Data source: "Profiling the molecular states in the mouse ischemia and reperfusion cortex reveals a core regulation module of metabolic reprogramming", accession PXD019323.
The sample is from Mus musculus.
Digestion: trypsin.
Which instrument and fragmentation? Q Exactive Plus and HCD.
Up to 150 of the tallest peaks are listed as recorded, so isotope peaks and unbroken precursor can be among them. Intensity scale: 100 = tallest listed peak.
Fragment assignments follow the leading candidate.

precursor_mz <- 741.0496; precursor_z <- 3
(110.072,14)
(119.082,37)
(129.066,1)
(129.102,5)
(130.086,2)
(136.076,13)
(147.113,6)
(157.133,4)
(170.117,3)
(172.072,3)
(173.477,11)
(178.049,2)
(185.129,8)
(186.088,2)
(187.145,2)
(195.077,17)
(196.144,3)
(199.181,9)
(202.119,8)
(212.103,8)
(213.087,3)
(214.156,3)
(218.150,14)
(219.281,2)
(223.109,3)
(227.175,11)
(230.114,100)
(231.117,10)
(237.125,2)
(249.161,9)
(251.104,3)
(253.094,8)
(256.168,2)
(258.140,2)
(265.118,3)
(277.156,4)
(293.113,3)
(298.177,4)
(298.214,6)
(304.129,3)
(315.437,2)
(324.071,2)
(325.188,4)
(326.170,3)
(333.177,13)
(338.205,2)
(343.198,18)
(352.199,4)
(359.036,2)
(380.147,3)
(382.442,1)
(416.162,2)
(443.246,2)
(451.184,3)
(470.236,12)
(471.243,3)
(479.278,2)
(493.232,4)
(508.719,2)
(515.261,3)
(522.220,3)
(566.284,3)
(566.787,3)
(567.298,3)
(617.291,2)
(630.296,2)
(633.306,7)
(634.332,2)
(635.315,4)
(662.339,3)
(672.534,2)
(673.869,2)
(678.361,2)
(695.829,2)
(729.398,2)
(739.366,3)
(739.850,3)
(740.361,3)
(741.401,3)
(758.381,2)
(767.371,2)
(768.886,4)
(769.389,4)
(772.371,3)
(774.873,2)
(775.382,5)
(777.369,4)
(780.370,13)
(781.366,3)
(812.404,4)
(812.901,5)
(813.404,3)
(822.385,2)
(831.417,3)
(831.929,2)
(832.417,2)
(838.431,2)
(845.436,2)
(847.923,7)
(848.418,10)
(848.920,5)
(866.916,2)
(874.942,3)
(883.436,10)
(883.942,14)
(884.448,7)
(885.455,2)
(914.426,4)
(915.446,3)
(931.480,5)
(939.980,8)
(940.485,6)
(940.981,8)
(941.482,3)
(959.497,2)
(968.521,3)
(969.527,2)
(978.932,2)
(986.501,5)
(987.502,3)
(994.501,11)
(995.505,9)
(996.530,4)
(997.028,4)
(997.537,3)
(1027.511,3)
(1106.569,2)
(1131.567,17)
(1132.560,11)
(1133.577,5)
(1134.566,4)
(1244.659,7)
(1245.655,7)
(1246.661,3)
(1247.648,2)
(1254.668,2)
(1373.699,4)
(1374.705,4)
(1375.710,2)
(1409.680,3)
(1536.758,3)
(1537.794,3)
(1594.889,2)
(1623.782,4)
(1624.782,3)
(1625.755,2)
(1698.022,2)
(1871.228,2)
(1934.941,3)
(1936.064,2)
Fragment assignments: 147.113 = y1 +K, 218.150 = y2 +A, 333.177 = y3 +D, 470.236 = y4 +H, 633.306 = y5 +Y, 780.370 = y6 +F, 994.501 = y7 +K[+86.0368], 1131.567 = y8 +H, 566.284 = y8++, 1244.659 = y9 +L, 1373.699 = y10 +E, 1536.758 = y11 +Y, 768.886 = y11++, 1623.782 = y12 +S, 812.404 = y12++, 847.923 = y13++ +A, 883.436 = y14++ +A, 939.980 = y15++ +L, 996.530 = y16++ +I, 230.114 = b2 +TQ, 343.198 = b3 +I, 129.102 = y1-H2O, 130.086 = y1-NH3, 931.480 = y15-NH3++, 212.103 = b2-H2O, 213.087 = b2-NH3, 325.188 = b3-H2O, 326.170 = b3-NH3, 831.417 = b8-NH3, 959.497 = b9-H2O, 202.119 = a2, 157.133 = int. LA-CO, 185.129 = int. LA, 199.181 = int. IL-CO, 223.109 = int. SY-CO, 227.175 = int. IL, 251.104 = int. SY, 253.094 = int. HD, 256.168 = int. LAA, 265.118 = int. YE-CO, 293.113 = int. YE, 298.214 = int. ILA, 352.199 = int. HK[+86.0368], 380.147 = int. SYE, 416.162 = int. YHD, 451.184 = int. ASYE, 493.232 = int. SYEL, 110.072 = imm(H), 136.076 = imm(Y), 231.117 = b2 iso1, 471.243 = y4 iso1, 566.787 = y8++ iso1, 769.389 = y11++ iso1, 781.366 = y6 iso1, 812.901 = y12++ iso1, 813.404 = y12++ iso2, 832.417 = b8-NH3 iso1, 848.418 = y13++ iso1, 848.920 = y13++ iso2, 883.942 = y14++ iso1, 884.448 = y14++ iso2, 940.485 = y15++ iso1, 940.981 = y15++ iso2, 941.482 = y15++ iso3, 995.505 = y7 iso1, 997.028 = y16++ iso1, 997.537 = y16++ iso2, 1245.655 = y9 iso1, 1246.661 = y9 iso2, 1374.705 = y10 iso1, 1375.710 = y10 iso2, 1624.782 = y12 iso1
Proposed peptides: {"TQILAASYELHK[+86.0368]FYHDAK": "probable"}
Modified residues: hydroxyisobutyrylation on K12; Calculated mass: 2220.1215 Da; Precursor mass error: +2.5 ppm; Explained intensity: 66%; Bonds covered: 16 of 17; Protein: Spectrin beta chain, non-erythrocytic 1 (Sptbn1, Q62261); Order not shown by the fragments: T1-Q2